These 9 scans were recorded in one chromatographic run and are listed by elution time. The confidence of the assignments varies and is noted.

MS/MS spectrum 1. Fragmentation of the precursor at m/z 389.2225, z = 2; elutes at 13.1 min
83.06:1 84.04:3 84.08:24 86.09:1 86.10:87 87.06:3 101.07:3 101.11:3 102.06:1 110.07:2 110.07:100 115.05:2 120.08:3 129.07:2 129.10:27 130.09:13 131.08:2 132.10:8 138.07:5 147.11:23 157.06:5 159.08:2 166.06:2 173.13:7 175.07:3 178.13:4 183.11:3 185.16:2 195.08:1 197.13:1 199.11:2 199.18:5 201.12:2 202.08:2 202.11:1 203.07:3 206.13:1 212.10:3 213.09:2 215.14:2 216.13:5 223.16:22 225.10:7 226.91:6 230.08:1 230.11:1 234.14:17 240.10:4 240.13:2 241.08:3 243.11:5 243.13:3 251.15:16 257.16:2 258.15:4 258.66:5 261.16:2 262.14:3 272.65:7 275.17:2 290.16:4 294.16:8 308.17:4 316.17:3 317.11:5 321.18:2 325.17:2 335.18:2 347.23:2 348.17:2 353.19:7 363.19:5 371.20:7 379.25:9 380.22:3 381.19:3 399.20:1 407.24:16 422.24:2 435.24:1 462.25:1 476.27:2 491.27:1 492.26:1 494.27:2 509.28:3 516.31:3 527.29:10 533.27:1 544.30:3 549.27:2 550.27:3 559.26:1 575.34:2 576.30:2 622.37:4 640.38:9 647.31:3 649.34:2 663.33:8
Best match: HLGVHSK
Confidence: 0.98
Ions assigned: 84.08 -> imm K-17 | 86.10 -> imm L/I | 101.11 -> imm K | 110.07 -> imm H | 129.10 -> y1-18 | 130.09 -> y1-17 | 147.11 -> y1 | 216.13 -> y2-18 | 223.16 -> a2 | 225.10 -> HS internal | 234.14 -> y2 | 251.15 -> b2 | 272.65 -> b5^2 | 290.16 -> b3-18 | 294.16 -> GVH internal | 308.17 -> b3 | 316.17 -> b6^2 | 353.19 -> y3-18 | 379.25 -> a4 | 380.22 -> p-18^2 | 381.19 -> GVHS internal | 407.24 -> b4 | 509.28 -> y5-18 | 516.31 -> a5 | 527.29 -> y5 | 544.30 -> b5 | 622.37 -> y6-18 | 640.38 -> y6

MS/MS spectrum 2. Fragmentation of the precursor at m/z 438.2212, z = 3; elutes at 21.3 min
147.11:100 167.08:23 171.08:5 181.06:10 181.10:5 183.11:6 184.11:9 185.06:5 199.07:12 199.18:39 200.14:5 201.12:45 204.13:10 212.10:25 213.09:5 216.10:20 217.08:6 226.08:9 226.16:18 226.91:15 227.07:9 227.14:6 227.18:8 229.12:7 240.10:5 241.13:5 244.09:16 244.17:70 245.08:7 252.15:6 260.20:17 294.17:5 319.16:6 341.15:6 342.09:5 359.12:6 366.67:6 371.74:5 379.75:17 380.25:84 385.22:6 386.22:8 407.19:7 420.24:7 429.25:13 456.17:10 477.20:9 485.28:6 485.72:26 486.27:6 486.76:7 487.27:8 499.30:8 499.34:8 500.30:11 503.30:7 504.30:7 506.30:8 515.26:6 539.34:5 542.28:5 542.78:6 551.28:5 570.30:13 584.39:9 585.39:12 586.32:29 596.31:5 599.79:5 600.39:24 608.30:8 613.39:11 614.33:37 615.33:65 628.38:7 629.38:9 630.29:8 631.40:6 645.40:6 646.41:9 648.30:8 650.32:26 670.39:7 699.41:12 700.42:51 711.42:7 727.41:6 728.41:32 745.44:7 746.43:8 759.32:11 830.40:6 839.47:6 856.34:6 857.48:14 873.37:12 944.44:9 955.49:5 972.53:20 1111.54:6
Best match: PNEDEQTRVPK
Confidence: 0.99
Ions assigned: 147.11 -> y1 | 184.11 -> a2 | 212.10 -> b2 | 226.16 -> y2-18 | 227.14 -> y2-17 | 244.17 -> y2 | 341.15 -> b3 | 359.12 -> NED internal | 386.22 -> QTR internal | 420.24 -> y7-18^2 | 429.25 -> y7^2 | 456.17 -> b4 | 477.20 -> b8-17^2 | 485.28 -> QTRV internal | 485.72 -> b8^2 | 486.76 -> y8^2 | 487.27 -> y8^2+i | 499.34 -> y4 | 515.26 -> EQTR internal | 542.28 -> y9-18^2 | 542.78 -> y9-18^2+i | 551.28 -> y9^2 | 599.79 -> y10-17^2 | 600.39 -> y5 | 608.30 -> y10^2 | 839.47 -> y7-18 | 857.48 -> y7 | 955.49 -> y8-17

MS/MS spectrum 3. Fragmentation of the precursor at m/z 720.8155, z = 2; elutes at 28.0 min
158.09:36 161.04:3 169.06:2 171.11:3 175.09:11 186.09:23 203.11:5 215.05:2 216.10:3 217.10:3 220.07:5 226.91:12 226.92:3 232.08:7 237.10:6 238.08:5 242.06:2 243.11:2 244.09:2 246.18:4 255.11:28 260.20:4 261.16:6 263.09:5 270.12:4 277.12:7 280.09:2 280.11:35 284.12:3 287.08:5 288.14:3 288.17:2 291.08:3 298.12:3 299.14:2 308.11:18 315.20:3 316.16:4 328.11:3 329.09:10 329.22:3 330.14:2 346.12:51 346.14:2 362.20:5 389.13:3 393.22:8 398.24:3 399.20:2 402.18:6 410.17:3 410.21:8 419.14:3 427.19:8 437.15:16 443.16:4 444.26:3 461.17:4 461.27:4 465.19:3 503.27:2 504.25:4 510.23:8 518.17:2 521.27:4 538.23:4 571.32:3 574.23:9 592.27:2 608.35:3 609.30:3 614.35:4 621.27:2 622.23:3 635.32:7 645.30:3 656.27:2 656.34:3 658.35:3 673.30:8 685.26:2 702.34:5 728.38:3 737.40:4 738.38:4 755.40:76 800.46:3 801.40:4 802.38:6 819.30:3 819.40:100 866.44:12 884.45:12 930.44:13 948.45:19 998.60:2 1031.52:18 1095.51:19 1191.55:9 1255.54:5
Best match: NAC(+57.02)FEPSNQM(+15.99)VK
Confidence: 0.99
Ions assigned: 158.09 -> a2 | 169.06 -> b2-17 | 186.09 -> b2 | 246.18 -> y2 | 299.14 -> PSN internal | 328.11 -> b3-18 | 329.09 -> b3-17 | 329.22 -> y3-64 | 330.14 -> SNQ internal | 346.12 -> b3 | 393.22 -> y3 | 410.21 -> y7^2 | 419.14 -> C(+57.02)FE-18 internal | 427.19 -> PSNQ internal | 437.15 -> C(+57.02)FE internal | 503.27 -> y4-18 | 504.25 -> y4-17 | 521.27 -> y4 | 571.32 -> y5-64 | 574.23 -> PSNQM(+15.99) internal | 622.23 -> b5 | 635.32 -> y5 | 658.35 -> y6-64 | 673.30 -> PSNQM(+15.99)V internal | 755.40 -> y7-64 | 801.40 -> y7-18 | 802.38 -> y7-17 | 819.40 -> y7 | 884.45 -> y8-64 | 930.44 -> y8-18 | 948.45 -> y8 | 1031.52 -> y9-64 | 1095.51 -> y9 | 1191.55 -> y10-64 | 1255.54 -> y10

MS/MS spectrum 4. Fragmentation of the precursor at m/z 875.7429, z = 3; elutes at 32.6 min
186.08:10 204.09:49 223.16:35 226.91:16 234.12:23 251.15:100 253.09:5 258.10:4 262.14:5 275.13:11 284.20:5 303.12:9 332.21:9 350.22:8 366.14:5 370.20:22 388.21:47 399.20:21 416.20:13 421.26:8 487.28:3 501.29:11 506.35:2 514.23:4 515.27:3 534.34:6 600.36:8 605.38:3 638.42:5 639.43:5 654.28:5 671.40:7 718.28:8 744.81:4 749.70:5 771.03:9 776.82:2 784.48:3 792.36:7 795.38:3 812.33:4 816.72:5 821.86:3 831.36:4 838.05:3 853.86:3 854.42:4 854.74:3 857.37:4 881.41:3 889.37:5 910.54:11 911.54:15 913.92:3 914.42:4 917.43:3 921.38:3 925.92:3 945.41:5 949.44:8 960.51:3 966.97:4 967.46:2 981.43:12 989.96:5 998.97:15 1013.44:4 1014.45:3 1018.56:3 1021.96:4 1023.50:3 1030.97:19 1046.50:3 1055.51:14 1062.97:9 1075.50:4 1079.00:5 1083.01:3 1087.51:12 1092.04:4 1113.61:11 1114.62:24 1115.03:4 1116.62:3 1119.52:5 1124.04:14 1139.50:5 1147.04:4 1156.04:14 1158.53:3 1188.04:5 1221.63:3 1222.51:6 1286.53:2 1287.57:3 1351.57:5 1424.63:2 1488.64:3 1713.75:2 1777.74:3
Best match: IHHLVAIAM(+31.99)AHEMGHNLGM(+15.99)DHDK
Confidence: 0.65
Other possibilities: IHHLVAIAMAHEM(+31.99)GHNLGM(+15.99)DHDK (0.25)
The doubt is over which residue is modified.
Ions assigned (first sequence): 223.16 -> a2 | 251.15 -> b2 | 262.14 -> y2 | 284.20 -> LVA internal | 350.22 -> HLV internal | 370.20 -> b3-18 | 388.21 -> b3 | 399.20 -> y3 | 421.26 -> HLVA internal | 487.28 -> HHLV internal | 501.29 -> b4 | 514.23 -> y4 | 600.36 -> b5 | 654.28 -> y6-64 | 671.40 -> b6 | 718.28 -> y6 | 784.48 -> b7 | 792.36 -> y21^3 | 831.36 -> y7 | 838.05 -> y22^3 | 881.41 -> y8-64 | 889.37 -> y16-64^2 | 921.38 -> y16^2 | 945.41 -> y8 | 981.43 -> y18-64^2 | 1013.44 -> y18^2 | 1030.97 -> y19-64^2 | 1062.97 -> y19^2 | 1075.50 -> y10-64 | 1087.51 -> y20-64^2 | 1119.52 -> y20^2 | 1139.50 -> y10 | 1156.04 -> y21-64^2 | 1188.04 -> y21^2 | 1777.74 -> y16-64

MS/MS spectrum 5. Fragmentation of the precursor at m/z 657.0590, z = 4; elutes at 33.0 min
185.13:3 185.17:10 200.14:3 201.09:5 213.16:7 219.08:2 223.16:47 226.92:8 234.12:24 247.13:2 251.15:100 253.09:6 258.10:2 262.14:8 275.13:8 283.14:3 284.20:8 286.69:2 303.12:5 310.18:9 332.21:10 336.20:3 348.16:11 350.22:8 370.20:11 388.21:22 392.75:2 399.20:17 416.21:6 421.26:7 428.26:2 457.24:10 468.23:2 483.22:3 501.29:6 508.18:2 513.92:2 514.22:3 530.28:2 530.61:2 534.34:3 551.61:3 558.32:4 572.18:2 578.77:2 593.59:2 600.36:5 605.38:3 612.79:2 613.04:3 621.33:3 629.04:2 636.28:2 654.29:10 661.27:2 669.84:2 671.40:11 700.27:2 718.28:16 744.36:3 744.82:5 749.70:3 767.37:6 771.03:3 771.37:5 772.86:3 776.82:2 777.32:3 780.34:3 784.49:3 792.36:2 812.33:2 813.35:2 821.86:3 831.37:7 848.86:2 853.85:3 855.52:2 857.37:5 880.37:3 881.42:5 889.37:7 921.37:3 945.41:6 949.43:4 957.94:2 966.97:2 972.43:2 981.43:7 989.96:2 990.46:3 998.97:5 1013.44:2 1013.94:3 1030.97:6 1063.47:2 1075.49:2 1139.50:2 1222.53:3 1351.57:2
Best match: IHHLVAIAMAHEM(+31.99)GHNLGM(+15.99)DHDK
Confidence: 0.45
Other possibilities: IHHLVAIAM(+31.99)AHEMGHNLGM(+15.99)DHDK (0.40)
The doubt is over which residue is modified.
Ions assigned (first sequence): 185.13 -> AI internal | 185.17 -> LV-28 internal | 213.16 -> LV internal | 223.16 -> a2 | 247.13 -> HH-28 internal | 251.15 -> b2 | 253.09 -> DH internal | 262.14 -> y2 | 275.13 -> HH internal | 284.20 -> LVA internal | 336.20 -> b6^2 | 350.22 -> HLV internal | 370.20 -> b3-18 | 388.21 -> b3 | 392.75 -> b7^2 | 399.20 -> y3 | 421.26 -> HLVA internal | 428.26 -> b8^2 | 501.29 -> b4 | 514.22 -> y4 | 600.36 -> b5 | 654.29 -> y6-64 | 661.27 -> y5 | 671.40 -> b6 | 700.27 -> y6-18 | 718.28 -> y6 | 767.37 -> y7-64 | 784.49 -> b7 | 792.36 -> y21^3 | 813.35 -> y7-18 | 831.37 -> y7 | 855.52 -> b8 | 881.42 -> y8-64 | 889.37 -> y16-64^2 | 921.37 -> y16^2 | 945.41 -> y8 | 981.43 -> y18-64^2 | 1013.44 -> y18^2 | 1013.94 -> y18^2+i | 1075.49 -> y10-64 | 1139.50 -> y10

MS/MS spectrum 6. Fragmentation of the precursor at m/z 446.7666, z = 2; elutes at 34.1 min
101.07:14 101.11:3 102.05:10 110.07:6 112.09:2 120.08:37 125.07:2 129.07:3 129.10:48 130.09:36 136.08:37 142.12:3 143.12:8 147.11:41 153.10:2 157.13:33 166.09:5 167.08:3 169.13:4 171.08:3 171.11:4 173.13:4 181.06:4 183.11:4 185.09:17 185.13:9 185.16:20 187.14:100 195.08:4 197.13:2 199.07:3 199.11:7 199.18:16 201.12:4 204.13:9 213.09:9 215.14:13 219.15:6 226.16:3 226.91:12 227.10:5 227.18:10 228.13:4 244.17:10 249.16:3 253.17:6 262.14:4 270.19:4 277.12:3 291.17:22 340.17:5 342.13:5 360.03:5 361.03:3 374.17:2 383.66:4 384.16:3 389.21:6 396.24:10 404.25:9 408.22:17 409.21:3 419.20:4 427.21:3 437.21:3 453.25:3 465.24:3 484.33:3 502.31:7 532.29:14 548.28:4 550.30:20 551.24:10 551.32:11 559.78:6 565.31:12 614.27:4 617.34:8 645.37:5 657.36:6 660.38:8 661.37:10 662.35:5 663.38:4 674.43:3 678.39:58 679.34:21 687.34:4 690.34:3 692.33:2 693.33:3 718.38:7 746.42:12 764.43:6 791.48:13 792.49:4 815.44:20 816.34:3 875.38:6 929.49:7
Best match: TLIRM(+31.99)VK
Confidence: 0.90
Ions assigned: 101.11 -> imm K | 112.09 -> imm R-17 | 129.10 -> y1-18 | 130.09 -> y1-17 | 147.11 -> y1 | 187.14 -> a2 | 197.13 -> b2-18 | 215.14 -> b2 | 396.24 -> y6^2 | 409.21 -> y3 | 419.20 -> RM(+31.99)V internal | 484.33 -> b4 | 532.29 -> IRM(+31.99)V internal | 548.28 -> y4-17 | 565.31 -> y4 | 661.37 -> y5-17 | 678.39 -> y5 | 746.42 -> b6 | 791.48 -> y6

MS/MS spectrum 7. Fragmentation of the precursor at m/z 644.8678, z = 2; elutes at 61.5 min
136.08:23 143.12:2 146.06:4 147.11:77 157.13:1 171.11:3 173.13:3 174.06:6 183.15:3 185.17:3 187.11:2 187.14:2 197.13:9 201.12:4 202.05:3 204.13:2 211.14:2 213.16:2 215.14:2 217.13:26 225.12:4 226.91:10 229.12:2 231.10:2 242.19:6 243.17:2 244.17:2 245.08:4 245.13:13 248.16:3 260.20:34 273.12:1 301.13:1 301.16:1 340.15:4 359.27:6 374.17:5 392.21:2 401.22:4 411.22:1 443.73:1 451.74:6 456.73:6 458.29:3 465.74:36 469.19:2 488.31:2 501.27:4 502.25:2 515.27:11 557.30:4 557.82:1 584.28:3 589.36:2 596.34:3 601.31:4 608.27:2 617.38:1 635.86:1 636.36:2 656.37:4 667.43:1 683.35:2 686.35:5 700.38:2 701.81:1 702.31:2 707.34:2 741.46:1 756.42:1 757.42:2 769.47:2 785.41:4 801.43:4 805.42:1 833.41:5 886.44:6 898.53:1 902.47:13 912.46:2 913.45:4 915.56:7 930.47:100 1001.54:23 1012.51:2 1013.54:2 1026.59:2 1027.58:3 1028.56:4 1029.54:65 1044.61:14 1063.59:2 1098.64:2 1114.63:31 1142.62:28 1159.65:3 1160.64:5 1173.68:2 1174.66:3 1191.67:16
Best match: PFEARVTEVLK
Confidence: 0.99
Ions assigned: 147.11 -> y1 | 173.13 -> VT-28 internal | 185.17 -> VL-28 internal | 201.12 -> VT internal | 213.16 -> VL internal | 217.13 -> a2 | 229.12 -> EV internal | 231.10 -> TE internal | 242.19 -> y2-18 | 243.17 -> y2-17 | 245.13 -> b2 | 260.20 -> y2 | 301.16 -> b5^2 | 359.27 -> y3 | 374.17 -> b3 | 392.21 -> b7-18^2 | 401.22 -> b7^2 | 456.73 -> b8-18^2 | 458.29 -> y8^2 | 465.74 -> b8^2 | 488.31 -> y4 | 515.27 -> b9^2 | 584.28 -> b5-17 | 589.36 -> y5 | 596.34 -> y10^2 | 601.31 -> b5 | 635.86 -> p-18^2 | 636.36 -> p-17^2 | 683.35 -> b6-17 | 700.38 -> b6 | 801.43 -> b7 | 902.47 -> a8 | 912.46 -> b8-18 | 913.45 -> b8-17 | 915.56 -> y8 | 930.47 -> b8 | 1001.54 -> a9 | 1012.51 -> b9-17 | 1026.59 -> y9-18 | 1027.58 -> y9-17 | 1029.54 -> b9 | 1044.61 -> y9 | 1114.63 -> a10 | 1142.62 -> b10 | 1191.67 -> y10

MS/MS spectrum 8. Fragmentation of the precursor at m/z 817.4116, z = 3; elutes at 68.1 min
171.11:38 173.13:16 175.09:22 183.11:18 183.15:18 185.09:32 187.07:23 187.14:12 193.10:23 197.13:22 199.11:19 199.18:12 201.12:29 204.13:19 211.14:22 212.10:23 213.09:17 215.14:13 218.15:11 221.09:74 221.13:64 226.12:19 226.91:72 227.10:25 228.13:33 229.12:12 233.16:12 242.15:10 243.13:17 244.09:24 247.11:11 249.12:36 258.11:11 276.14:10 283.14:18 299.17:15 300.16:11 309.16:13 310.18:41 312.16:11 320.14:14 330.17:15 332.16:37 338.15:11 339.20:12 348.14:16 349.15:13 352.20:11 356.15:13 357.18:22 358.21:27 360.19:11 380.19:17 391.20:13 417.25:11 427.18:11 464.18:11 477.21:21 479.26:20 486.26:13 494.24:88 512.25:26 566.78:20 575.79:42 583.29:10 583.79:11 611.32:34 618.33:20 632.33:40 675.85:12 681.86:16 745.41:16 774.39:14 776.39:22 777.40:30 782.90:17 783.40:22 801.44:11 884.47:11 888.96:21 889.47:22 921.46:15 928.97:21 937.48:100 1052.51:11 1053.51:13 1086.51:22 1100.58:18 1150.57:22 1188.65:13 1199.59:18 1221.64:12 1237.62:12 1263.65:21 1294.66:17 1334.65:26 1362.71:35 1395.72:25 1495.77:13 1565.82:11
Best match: YGIGADPPNAVTGHFTQIVW(+15.99)YK
Confidence: 0.90
Ions assigned: 193.10 -> a2 | 221.09 -> b2 | 228.13 -> GIG internal | 242.15 -> IGA internal | 244.09 -> GAD internal | 283.14 -> PNA internal | 299.17 -> GIGA internal | 309.16 -> PPN internal | 310.18 -> y2 | 357.18 -> IGAD internal | 380.19 -> PPNA internal | 391.20 -> b4 | 479.26 -> PPNAV internal | 494.24 -> y3-18 | 512.25 -> y3 | 611.32 -> y4 | 783.40 -> y13^2 | 888.96 -> y15^2 | 928.97 -> y16-17^2 | 937.48 -> y16^2 | 1100.58 -> y8 | 1294.66 -> y10 | 1395.72 -> y11 | 1565.82 -> y13

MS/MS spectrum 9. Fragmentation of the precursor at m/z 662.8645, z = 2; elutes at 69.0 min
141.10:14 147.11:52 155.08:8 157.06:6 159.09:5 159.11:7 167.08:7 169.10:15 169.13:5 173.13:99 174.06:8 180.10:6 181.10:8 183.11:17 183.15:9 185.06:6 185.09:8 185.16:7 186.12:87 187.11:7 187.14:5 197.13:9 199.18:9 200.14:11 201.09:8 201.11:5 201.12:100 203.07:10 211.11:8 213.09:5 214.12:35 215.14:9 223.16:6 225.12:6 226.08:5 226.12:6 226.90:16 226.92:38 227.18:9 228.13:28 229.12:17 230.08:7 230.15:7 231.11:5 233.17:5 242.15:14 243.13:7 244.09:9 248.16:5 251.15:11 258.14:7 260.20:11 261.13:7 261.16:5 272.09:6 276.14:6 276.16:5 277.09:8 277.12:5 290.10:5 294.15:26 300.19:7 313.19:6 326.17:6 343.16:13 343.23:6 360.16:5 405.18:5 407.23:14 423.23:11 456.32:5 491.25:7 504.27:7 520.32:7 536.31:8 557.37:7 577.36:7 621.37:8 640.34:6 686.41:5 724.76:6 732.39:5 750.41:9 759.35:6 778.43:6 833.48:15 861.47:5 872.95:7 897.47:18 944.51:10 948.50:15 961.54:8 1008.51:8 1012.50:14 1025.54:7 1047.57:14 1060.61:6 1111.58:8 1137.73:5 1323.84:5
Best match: SLVQFETLIM(+15.99)K
Confidence: 0.99
Ions assigned: 147.11 -> y1 | 173.13 -> a2 | 183.11 -> b2-18 | 201.12 -> b2 | 230.15 -> y2-64 | 276.14 -> y2-18 | 277.12 -> y2-17 | 294.15 -> y2 | 300.19 -> b3 | 343.23 -> y3-64 | 405.18 -> QFE internal | 407.23 -> y3 | 456.32 -> y4-64 | 491.25 -> FETL internal | 504.27 -> y8-18^2 | 520.32 -> y4 | 557.37 -> y5-64 | 621.37 -> y5 | 686.41 -> y6-64 | 732.39 -> y6-18 | 750.41 -> y6 | 833.48 -> y7-64 | 897.47 -> y7 | 961.54 -> y8-64 | 1008.51 -> y8-17 | 1025.54 -> y8 | 1060.61 -> y9-64

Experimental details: The protease used was trypsin. Precursors were fragmented using HCD; instrument: Orbitrap Exploris 480.